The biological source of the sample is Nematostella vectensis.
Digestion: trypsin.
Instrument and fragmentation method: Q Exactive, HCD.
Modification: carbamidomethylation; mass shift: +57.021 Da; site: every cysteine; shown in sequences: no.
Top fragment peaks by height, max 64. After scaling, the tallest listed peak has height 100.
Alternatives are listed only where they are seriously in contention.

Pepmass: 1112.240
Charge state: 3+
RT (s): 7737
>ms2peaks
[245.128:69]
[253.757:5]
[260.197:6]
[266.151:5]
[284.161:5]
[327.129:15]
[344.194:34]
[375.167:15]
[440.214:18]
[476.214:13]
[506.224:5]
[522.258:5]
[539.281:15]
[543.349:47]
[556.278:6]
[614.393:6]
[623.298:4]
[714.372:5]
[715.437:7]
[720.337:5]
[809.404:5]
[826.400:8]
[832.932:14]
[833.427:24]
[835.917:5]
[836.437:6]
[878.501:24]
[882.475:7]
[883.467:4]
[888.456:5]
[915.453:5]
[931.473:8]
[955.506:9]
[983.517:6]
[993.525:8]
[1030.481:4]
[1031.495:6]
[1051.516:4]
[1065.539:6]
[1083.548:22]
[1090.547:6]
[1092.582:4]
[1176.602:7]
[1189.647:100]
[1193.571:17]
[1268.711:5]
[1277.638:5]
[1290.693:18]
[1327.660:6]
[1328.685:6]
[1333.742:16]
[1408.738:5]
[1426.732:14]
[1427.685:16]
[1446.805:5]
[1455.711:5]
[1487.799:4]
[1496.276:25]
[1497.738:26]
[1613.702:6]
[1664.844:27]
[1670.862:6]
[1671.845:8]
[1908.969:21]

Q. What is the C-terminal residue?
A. Lysine, written K.

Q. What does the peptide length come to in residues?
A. It has 29 residues.

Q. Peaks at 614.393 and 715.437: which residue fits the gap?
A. The spacing of 101.044 matches threonine (T), whose residue mass is 101.048.

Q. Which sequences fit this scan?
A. {"FPVPDNLVTWKEPFPNYTPVDYTAPSVLK": 0.99}

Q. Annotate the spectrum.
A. y2 260.20, y5 543.35, y6 614.39, y7 715.44, y8 878.50, y9 993.53, y10 1092.58, y11 1189.65, y12 1290.69, y15 1664.84, y15²⁺ 832.93, y17 1908.97, y19²⁺ 1083.55, y20²⁺ 1176.60, y26²⁺ 1496.28, b2 245.13, b3 344.19, b5 556.28, b8 882.48, b9 983.52, b12 1426.73, b14 1670.86, b14²⁺ 835.92, b12-H2O 1408.74, internal-PSV-H2O 266.15, internal-PSV 284.16, internal-PDN 327.13, internal-PNY 375.17, internal-PDNL 440.21, internal-PNYT 476.21, internal-PDNLV 539.28, internal-PFPNYT 720.34, y15²⁺ M+1 833.43

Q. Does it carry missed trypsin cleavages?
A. Yes: after K11 (1 in all).

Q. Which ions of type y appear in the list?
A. y2, y5, y6, y7, y8, y9, y10, y11, y12, y15, y17, y19, y20 and y26.